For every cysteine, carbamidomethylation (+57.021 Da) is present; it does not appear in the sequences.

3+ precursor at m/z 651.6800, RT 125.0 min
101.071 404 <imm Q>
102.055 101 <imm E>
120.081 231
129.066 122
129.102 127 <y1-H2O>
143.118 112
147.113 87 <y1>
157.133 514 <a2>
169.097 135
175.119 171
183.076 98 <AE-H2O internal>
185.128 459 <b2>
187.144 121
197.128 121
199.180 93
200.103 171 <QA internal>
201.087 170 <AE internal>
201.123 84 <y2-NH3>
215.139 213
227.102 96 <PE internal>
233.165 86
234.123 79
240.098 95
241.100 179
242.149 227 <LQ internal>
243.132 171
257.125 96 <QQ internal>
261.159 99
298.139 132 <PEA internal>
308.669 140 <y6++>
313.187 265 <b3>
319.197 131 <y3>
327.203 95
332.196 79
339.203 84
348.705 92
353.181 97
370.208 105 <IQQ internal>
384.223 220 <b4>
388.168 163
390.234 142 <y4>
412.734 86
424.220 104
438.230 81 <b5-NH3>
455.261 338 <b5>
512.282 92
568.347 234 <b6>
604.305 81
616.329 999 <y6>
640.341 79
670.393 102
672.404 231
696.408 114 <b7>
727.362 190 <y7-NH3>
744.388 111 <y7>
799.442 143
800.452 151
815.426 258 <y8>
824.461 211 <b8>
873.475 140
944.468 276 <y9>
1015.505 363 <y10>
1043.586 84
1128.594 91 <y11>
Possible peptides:
#1 ALQAAIQQLAEAQPEATAK isolated at M+1 | good
Elemental formula: C84H142N24O29 | Share of listed intensity explained: 64% | Backbone bonds with an ion: 15 of 18 | Organism: Homo sapiens | Neutral mass: 1952.018 Da (M+1 peak) | Order not shown by the fragments: A1-L2, P14-E15, T17-A18

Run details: Sample source (organism): Homo sapiens. Sample conditions: material: prostate tissue, FFPE radical prostatectomy; method: Super-SILAC spike-in standard, Q Exactive; extract: whole cell protein extract, FASP digest, SAX fractionation. For digestion, trypsin was used. Fragmentation | HCD.